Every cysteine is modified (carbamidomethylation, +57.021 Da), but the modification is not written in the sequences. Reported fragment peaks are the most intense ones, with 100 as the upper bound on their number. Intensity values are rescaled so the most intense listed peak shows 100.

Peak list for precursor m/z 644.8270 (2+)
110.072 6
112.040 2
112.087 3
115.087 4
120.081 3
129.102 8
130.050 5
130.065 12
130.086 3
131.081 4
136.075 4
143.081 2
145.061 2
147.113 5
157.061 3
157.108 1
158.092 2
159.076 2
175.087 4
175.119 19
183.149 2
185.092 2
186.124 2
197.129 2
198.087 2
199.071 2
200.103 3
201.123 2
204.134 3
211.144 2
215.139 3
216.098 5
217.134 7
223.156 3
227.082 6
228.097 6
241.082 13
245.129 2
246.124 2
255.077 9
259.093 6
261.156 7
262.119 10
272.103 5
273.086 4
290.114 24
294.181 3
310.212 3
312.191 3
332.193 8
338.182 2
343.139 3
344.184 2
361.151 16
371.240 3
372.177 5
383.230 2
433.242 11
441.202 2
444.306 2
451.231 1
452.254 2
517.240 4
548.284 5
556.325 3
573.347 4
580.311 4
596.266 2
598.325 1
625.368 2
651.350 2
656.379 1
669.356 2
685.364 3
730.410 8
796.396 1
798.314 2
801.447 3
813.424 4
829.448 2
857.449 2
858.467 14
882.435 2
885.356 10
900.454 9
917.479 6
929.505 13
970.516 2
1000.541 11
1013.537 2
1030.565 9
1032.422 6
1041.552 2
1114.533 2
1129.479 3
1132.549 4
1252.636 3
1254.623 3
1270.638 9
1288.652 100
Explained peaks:
175.119	y1
444.306	y3
573.347	y4
917.479	y7
1030.565	y8
580.311	y9++
130.050	b1
259.093	b2
372.177	b3
1114.533	b9
157.108	y1-H2O
158.092	y1-NH3
556.325	y4-NH3
685.364	y5-NH3
813.424	y6-NH3
900.454	y7-NH3
1013.537	y8-NH3
241.082	b2-H2O
441.202	b4-H2O
344.184	a3
1288.652	prec
112.087	imm(R-NH3)
Assignment: [Acetyl]-SELSQEEIRR, 99%
Monoisotopic mass: 1287.6419 Da | Precursor mass error: -1.9 ppm | Share of listed intensity explained: 37% | Measured neutral mass: 1287.639 Da | Order not fixed by the main ion series: S4-E6, I8-R9

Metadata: Species in the dataset: Spodoptera frugiperda and Trichoplusia ni. Protein digestion was performed with trypsin. Charge deconvolution was applied to those fragments whose charge was readable.